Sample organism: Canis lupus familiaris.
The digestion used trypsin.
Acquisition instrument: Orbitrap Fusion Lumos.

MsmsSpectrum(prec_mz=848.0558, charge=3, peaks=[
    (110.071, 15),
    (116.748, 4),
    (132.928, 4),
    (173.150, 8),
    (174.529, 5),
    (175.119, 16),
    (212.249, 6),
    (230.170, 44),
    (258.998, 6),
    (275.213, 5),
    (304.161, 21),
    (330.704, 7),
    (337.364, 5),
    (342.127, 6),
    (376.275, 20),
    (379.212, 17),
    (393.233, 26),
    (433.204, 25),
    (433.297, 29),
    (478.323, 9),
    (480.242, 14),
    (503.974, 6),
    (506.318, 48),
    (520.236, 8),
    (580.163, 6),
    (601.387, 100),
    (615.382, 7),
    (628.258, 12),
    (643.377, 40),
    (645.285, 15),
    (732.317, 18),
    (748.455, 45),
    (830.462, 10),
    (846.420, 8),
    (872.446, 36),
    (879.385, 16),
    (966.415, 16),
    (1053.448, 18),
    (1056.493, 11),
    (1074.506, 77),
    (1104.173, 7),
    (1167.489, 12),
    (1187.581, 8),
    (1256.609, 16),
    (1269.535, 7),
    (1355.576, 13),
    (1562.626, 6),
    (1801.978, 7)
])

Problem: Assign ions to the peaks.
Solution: [(110.071, "imm(H)"), (175.119, "y1"), (230.170, "whole tag"), (304.161, "y2"), (342.127, "int PDE"), (379.212, "b4(2+)"), (393.233, "b1"), (433.204, "y3"), (478.323, "a2"), (480.242, "b6(2+)"), (506.318, "b2"), (615.382, "a3"), (628.258, "y5-17"), (643.377, "b3"), (645.285, "y5"), (732.317, "y6"), (872.446, "b5"), (879.385, "y7"), (966.415, "y8"), (1053.448, "y9"), (1056.493, "b7-18"), (1074.506, "b7"), (1167.489, "y10"), (1187.581, "b8"), (1256.609, "b9-18"), (1355.576, "y12")]

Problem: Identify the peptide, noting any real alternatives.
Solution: [TMT6plex]-YIHNDSDLSTNSSFSPDEER [very high, 99%]

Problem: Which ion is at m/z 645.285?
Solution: The signal at m/z 645.285 corresponds to y5, namely the last 5 residues (PDEER), charge 1+.

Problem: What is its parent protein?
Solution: Serine/threonine-protein phosphatase 4 regulatory subunit 1 (PPP4R1, A0A8P0TUT6), residues 653 to 672 (shared; other genes: 1).

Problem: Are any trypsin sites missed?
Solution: No, none.

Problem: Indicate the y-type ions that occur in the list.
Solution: y1, y2, y3, y5, y6, y7, y8, y9, y10 and y12.